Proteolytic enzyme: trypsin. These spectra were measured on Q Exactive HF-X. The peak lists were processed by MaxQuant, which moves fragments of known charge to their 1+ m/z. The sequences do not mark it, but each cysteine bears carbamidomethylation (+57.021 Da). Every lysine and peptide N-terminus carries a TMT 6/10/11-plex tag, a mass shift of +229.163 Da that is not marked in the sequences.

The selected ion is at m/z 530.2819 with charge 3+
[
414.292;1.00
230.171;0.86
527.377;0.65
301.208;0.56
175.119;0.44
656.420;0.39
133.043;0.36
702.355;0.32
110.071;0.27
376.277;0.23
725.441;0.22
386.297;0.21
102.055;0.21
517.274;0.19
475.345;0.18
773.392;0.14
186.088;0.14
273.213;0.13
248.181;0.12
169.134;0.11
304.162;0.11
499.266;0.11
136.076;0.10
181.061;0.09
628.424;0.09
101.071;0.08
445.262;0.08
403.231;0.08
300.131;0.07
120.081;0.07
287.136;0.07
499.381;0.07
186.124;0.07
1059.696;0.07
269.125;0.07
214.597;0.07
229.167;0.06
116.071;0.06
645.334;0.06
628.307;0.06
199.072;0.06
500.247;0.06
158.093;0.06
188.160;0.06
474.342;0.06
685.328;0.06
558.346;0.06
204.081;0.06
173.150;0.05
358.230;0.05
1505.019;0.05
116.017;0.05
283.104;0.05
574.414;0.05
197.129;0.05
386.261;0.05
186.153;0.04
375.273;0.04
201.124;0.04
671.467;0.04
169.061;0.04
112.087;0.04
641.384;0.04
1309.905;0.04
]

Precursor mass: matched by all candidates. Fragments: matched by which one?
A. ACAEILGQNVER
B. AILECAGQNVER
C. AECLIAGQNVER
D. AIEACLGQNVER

Answer: B, AILECAGQNVER.

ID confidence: confident, 99%
Assignments: Q immonium (101.071), E immonium (102.055), R-NH3 immonium (112.087), C(cam) immonium (133.043), y1-NH3 (158.093), y1 (175.119), internal-GQ (186.088), cleaved tag (230.171), a1 (273.213), y2-NH3 (287.136), internal-GQN (300.131), b1 (301.208), y2 (304.162), a2 (386.297), y3 (403.231), b2 (414.292), y4-H2O (499.266), a3 (499.381), y4-NH3 (500.247), y4 (517.274), b3 (527.377), y5-NH3 (628.307), a4 (628.424), y5 (645.334), b4 (656.420), y6-NH3 (685.328), y6 (702.355), y7 (773.392)